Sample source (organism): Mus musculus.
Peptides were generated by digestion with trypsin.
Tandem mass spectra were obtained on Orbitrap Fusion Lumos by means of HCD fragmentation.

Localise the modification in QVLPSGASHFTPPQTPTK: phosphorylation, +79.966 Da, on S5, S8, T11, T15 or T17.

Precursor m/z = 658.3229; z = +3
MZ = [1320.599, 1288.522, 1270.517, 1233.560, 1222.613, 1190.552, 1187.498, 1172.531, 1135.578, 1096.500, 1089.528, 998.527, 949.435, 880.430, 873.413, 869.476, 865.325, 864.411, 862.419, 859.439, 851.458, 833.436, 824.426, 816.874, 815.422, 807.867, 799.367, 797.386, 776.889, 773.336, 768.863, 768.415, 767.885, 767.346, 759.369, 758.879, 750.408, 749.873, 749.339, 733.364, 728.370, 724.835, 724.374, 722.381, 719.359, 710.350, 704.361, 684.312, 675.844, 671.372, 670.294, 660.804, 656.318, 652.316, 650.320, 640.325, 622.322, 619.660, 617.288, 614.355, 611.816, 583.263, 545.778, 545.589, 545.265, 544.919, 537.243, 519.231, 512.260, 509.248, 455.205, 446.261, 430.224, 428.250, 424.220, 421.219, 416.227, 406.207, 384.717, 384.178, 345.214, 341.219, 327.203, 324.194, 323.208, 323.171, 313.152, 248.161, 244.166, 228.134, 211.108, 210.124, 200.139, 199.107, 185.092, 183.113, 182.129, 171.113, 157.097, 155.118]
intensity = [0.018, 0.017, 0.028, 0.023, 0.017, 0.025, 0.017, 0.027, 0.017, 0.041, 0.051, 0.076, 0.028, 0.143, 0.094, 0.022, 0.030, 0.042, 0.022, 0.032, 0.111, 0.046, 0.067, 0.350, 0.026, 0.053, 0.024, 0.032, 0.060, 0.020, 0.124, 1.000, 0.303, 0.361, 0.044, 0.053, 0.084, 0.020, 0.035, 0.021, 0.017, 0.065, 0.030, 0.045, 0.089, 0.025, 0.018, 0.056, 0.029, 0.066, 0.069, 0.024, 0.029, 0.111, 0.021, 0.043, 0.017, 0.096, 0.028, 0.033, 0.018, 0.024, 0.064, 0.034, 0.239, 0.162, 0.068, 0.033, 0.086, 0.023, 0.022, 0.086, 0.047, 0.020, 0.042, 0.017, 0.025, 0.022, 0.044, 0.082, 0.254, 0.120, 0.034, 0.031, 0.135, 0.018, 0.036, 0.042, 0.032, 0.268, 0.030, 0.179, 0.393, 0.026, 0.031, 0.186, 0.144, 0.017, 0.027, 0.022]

Localization to T11 is in line with y10++ at 617.288, y8 at 949.435 and y9 at 1096.500; localization to S8 is not. y7++ at 384.717, y4 at 446.261 and y6 at 671.372: consistent with T11, not with T15. It is T11, and not S5, that fits y13++ at 724.835, y8 at 949.435 and y9 at 1096.500. The modification is assigned to T11: QVLPSGASHFT(ph)PPQTPTK.

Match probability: 98%
Peak assignments: y2 (248.161); y3 (345.214); y4 (446.261); y6 (671.372); y7++ (384.717); y8 (949.435); y9 (1096.500); y10 (1233.560); y10++ (617.288); y11 (1320.599); y11++ (660.804); y13++ (724.835); y15++ (816.874); y15+++ (544.919); y16++ (873.413); b2 (228.134); b3 (341.219); y3-H2O (327.203); y4-H2O (428.250); y7-H2O (750.408); y8-H3PO4 (851.458); y9-H3PO4 (998.527); y11-H3PO4 (1222.613); y11-H3PO4++ (611.816); y13-H3PO4++ (675.844); y14-H3PO4++ (719.359); y15-H3PO4++ (767.885); y15-H2O++ (807.867); y16-H3PO4++ (824.426); y16-H2O++ (864.411); b2-H2O (210.124); b2-NH3 (211.108); b3-H2O (323.208); b3-NH3 (324.194); b8-H2O (722.381); b9-H2O (859.439); b9-H2O++ (430.224); a2 (200.139); precursor-H2O+++ (652.316); int(PS-CO) (157.097); int(TP-CO) (171.113); int(PS) (185.092); int(TP) (199.107); int(PSGA) (313.152); int(PPQ) (323.171); int(PPQT) (424.220); int(PSGASH) (537.243); int(PPQTPT) (622.322)